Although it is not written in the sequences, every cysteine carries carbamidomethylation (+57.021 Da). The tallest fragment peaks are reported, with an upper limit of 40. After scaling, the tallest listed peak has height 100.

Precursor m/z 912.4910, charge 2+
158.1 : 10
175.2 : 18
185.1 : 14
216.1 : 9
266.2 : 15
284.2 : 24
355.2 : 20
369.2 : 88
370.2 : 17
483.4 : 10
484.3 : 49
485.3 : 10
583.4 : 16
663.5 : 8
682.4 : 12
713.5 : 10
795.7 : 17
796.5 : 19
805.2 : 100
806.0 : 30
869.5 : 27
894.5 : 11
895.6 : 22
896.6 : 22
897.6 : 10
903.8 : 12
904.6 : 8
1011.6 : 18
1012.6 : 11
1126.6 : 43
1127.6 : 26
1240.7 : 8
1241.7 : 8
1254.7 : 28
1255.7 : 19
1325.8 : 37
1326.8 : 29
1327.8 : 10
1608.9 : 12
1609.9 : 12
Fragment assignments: [(175.2, "y1+"), (369.2, "y3+"), (484.3, "y4+"), (583.4, "y5+"), (682.4, "y6+"), (896.6, "y8+"), (1011.6, "y9+"), (1126.6, "y10+"), (1254.7, "y11+"), (1325.8, "y12+"), (663.5, "y12++"), (1608.9, "y15+"), (805.2, "y15++"), (216.1, "b2+"), (1241.7, "b12+"), (796.5, "b8-NH3+"), (795.7, "y7+ or b8-H2O+"), (903.8, "p-H2O++"), (370.2, "y3+ iso1"), (485.3, "y4+ iso1"), (897.6, "y8+ iso1"), (1127.6, "y10+ iso1"), (1255.7, "y11+ iso1"), (1326.8, "y12+ iso1"), (1609.9, "y15+ iso1")]
Likeliest peptide: SKPSVAKDDTLVVN[Deamidated]GHR, probability 95%
Mods: deamidation on N14 | Molecular formula: C77H130N24O27 | Precursor mass error: +7.5 ppm | Intensity explained: 74% | Cleavages seen: 11 of 16 | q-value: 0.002 | Observed mass: 1822.967 Da

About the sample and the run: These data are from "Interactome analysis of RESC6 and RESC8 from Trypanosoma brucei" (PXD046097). The material is from Trypanosoma brucei. Sample details: strain: procyclic form 29-13; material: mitochondrial extract; extract: streptavidin pulldown of biotinylated proteins; genotype: parental (no TurboID). Digestion was done with trypsin. The measurements used Orbitrap Fusion Lumos as the mass spectrometer and HCD for fragmentation. Low-resolution MS/MS; allow 0.5 m/z on fragment masses.